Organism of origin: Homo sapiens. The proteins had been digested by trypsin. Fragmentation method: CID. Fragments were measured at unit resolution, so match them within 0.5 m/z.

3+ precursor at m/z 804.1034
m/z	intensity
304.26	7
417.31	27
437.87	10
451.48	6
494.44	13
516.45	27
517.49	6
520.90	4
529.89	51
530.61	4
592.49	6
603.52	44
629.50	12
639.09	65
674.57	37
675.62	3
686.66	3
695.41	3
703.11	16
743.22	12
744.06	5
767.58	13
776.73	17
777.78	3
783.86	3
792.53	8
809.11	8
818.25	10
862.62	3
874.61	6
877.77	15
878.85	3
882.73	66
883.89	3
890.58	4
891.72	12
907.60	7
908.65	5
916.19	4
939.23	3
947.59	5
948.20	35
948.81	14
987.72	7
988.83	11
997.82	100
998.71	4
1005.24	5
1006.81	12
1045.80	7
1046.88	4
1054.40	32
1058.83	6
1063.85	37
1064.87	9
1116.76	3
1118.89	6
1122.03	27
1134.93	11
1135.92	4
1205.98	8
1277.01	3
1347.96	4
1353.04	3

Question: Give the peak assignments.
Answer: y2 at 304.26; y3 at 417.31; y4 at 516.45; y5 at 629.50; y6 at 776.73; y7 at 877.77; y8 at 1006.81; y9 at 1063.85; y10 at 1134.93; y11++ at 603.52; y12 at 1353.04; b3 at 592.49; b6 at 874.61; b6++ at 437.87; b7 at 987.72; b7++ at 494.44; b8 at 1058.83; b10 at 1277.01; b10++ at 639.09; b11 at 1347.96; b11++ at 674.57; b12++ at 703.11; b13++ at 767.58; b14++ at 818.25; b15++ at 891.72; b16++ at 948.20; b17++ at 997.82; b18++ at 1054.40; b19++ at 1118.89; b14-H2O++ at 809.11; b15-H2O++ at 882.73; b16-H2O++ at 939.23; y8-H2O or b17-H2O++ at 988.83; y4 isotope at 517.49; y6 isotope at 777.78; y7 isotope at 878.85; y9 isotope at 1064.87; y10 isotope at 1135.92

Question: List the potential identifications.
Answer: [+304.2071]-SAEPNALAFAAGETFLVLER (very high, 99%)

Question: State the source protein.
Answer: NCK-interacting protein with SH3 domain (NCKIPSD, Q9NZQ3), residues 10 to 29.